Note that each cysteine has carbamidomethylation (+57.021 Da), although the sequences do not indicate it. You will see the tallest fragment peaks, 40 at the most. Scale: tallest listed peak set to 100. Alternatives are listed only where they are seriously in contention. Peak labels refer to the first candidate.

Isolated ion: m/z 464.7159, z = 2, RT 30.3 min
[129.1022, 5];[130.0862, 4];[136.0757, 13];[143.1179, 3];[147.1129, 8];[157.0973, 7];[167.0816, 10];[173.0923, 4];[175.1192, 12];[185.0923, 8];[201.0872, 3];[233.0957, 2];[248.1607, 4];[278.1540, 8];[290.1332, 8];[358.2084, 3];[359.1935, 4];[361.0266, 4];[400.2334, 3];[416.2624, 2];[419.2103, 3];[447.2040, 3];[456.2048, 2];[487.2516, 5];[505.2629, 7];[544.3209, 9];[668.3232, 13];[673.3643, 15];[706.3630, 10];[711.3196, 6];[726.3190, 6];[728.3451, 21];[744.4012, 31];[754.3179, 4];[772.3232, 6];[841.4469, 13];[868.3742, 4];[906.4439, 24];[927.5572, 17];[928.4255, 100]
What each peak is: none made
Call: unknown

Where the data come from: Sample conditions: organism: Cuerna striata; material: spermatostyles (pooled from several males); extract: SDS-PAGE gel slice, in-gel tryptic digest; fraction: gel slice 2. Digestion of the proteins employed trypsin. Mass spectrometer used: Orbitrap Fusion Lumos.